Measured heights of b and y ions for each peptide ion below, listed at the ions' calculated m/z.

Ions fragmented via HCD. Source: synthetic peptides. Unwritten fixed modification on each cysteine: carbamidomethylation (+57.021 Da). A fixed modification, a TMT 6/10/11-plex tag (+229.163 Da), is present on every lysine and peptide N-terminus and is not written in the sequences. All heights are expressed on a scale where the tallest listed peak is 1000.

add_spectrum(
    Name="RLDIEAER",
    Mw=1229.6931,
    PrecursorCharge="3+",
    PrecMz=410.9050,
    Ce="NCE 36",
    x=[175.12, 193.64, 250.18, 304.16, 307.69, 364.24, 375.20, 386.27, 428.76, 464.28, 499.36, 504.24, 528.80, 614.38, 617.33, 727.47, 732.35, 845.44, 856.51, 927.55],
    rel=[430, 140, 20, 60, 1000, 50, 320, 30, 340, 130, 20, 300, 90, 40, 290, 10, 60, 40, 40, 10],
    ann=["y1", "b1^2", "b2^2", "y2", "b3^2", "b4^2", "y3", "b1", "b5^2", "b6^2", "b2", "y4", "b7^2", "b3", "y5", "b4", "y6", "y7", "b5", "b6"]
)

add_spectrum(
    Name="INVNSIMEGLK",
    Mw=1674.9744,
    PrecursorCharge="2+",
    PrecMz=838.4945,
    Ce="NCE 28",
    x=[343.25, 376.28, 457.30, 489.36, 546.38, 556.37, 670.41, 675.42, 757.44, 806.46, 870.52, 919.55, 1001.57, 1006.58, 1120.62, 1130.61, 1187.63, 1219.69, 1300.71, 1333.73],
    rel=[1000, 740, 450, 160, 880, 480, 260, 210, 310, 640, 460, 190, 160, 200, 370, 330, 70, 130, 170, 350],
    ann=["b1", "y1", "b2", "y2", "y3", "b3", "b4", "y4", "b5", "y5", "b6", "y6", "b7", "y7", "y8", "b8", "b9", "y9", "b10", "y10"]
)

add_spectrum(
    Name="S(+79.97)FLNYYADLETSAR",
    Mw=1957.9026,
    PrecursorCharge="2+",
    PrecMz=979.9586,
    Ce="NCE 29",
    x=[175.12, 246.16, 333.19, 397.17, 434.24, 544.24, 563.28, 657.32, 676.36, 771.36, 791.39, 862.43, 934.43, 1025.49, 1097.49, 1168.53, 1188.55, 1283.55, 1302.60, 1415.68, 1562.75],
    rel=[360, 100, 90, 500, 430, 70, 100, 230, 1000, 250, 150, 160, 150, 230, 90, 80, 160, 170, 250, 110, 160],
    ann=["y1", "y2", "y3", "b1", "y4", "b2", "y5", "b3", "y6", "b4", "y7", "y8", "b5", "y9", "b6", "b7", "y10", "b8", "y11", "y12", "y13"]
)

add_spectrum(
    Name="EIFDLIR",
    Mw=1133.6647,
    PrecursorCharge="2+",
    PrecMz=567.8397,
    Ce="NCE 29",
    x=[175.12, 288.20, 359.21, 401.29, 472.30, 516.31, 619.37, 663.38, 734.39, 776.47, 847.48, 960.56],
    rel=[430, 20, 130, 910, 80, 20, 40, 50, 1000, 120, 350, 200],
    ann=["y1", "y2", "b1", "y3", "b2", "y4", "b3", "y5", "b4", "y6", "b5", "b6"]
)

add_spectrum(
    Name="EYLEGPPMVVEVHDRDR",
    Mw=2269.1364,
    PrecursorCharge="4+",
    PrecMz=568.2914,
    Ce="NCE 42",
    x=[175.12, 290.15, 349.67, 359.21, 446.25, 463.73, 483.91, 513.26, 522.28, 562.79, 635.36, 676.84, 725.37, 753.88, 764.40, 821.42],
    rel=[650, 90, 20, 640, 100, 30, 30, 150, 1000, 230, 580, 580, 30, 70, 300, 450],
    ann=["y1", "y2", "y5^2", "b1", "y3", "y7^2", "y12^3", "y8^2", "b2", "y9^2", "b3", "y11^2", "y12^2", "y13^2", "b4", "b5"]
)

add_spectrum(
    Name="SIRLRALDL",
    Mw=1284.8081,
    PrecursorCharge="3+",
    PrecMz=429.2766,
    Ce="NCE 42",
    x=[132.10, 247.13, 293.70, 317.20, 350.24, 428.29, 430.29, 463.81, 520.35, 586.39, 587.35, 699.47, 700.44],
    rel=[938, 406, 1000, 844, 156, 219, 469, 188, 188, 31, 250, 125, 125],
    ann=["y1", "y2", "b3^2", "b1", "b4^2", "b5^2", "b2", "b6^2", "b7^2", "b3", "y5", "b4", "y6"]
)

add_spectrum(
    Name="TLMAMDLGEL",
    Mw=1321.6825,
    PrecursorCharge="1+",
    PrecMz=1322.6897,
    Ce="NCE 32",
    x=[331.22, 444.30, 575.34, 646.38, 777.42, 892.45, 1005.53, 1062.55, 1191.60],
    rel=[220, 340, 480, 520, 250, 1000, 250, 170, 200],
    ann=["b1", "b2", "b3", "b4", "b5", "b6", "b7", "b8", "b9"]
)

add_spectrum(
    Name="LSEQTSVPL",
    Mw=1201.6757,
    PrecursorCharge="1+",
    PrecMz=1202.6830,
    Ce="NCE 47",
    x=[229.15, 343.25, 430.29, 559.33, 687.39, 788.44],
    rel=[130, 1000, 700, 780, 500, 110],
    ann=["y2", "b1", "b2", "b3", "b4", "b5"]
)

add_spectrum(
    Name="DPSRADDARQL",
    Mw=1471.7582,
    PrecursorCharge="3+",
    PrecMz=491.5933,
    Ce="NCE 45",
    x=[132.10, 260.16, 343.20, 345.20, 416.26, 436.23, 442.25, 487.30, 493.74, 516.27, 529.28, 564.79, 602.33, 607.31, 717.35, 788.39],
    rel=[50, 20, 40, 1000, 20, 140, 60, 330, 440, 10, 90, 140, 100, 10, 40, 60],
    ann=["y1", "y2", "b4^2", "b1", "y3", "b6^2", "b2", "y4", "b7^2", "y9^2", "b3", "y10^2", "y5", "b9^2", "y6", "y7"]
)

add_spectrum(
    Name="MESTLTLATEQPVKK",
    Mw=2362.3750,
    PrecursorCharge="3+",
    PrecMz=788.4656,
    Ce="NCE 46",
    x=[361.21, 376.28, 465.33, 490.25, 577.29, 678.33, 733.53, 791.42, 832.60, 892.46, 929.65, 1005.55, 1076.59],
    rel=[310, 1000, 170, 420, 400, 790, 120, 480, 60, 500, 260, 110, 70],
    ann=["b1", "y1", "y4^2", "b2", "b3", "b4", "y2", "b5", "y3", "b6", "y4", "b7", "b8"]
)